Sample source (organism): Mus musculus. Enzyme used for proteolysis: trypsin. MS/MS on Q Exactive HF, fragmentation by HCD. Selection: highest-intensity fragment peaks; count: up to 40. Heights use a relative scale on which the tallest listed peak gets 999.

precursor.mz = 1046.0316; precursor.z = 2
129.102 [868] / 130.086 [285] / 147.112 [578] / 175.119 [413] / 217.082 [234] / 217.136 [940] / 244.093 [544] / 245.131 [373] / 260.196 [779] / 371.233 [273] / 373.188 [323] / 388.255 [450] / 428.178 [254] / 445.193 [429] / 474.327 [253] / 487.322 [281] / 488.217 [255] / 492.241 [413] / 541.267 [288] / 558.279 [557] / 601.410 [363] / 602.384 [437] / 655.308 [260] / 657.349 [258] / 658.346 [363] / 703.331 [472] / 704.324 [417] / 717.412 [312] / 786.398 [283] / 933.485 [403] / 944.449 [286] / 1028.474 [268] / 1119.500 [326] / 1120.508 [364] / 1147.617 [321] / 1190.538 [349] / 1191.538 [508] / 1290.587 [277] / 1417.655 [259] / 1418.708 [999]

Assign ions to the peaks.
| m/z | ion |
|---|---|
| 147.11 | y1 |
| 260.20 | y2 |
| 474.33 | y4 |
| 602.38 | y6 |
| 717.41 | y7 |
| 933.49 | y9 |
| 1147.62 | y11 |
| 245.13 | b2 |
| 373.19 | b3 |
| 488.22 | b4 |
| 944.45 | b9 |
| 129.10 | y1-18 |
| 130.09 | y1-17 |
| 1028.47 | b10-17 |
| 217.14 | a2 |
| 244.09 | DGA internal |
| 445.19 | ITN(deam)D internal |

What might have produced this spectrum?
MIQDGKGDVTITN(deam)DGATILK
Confidence in the match: 95%
Close rivals: n/a

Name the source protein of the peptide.
T-complex protein 1 subunit delta (Cct4, P80315), residues 60 to 79.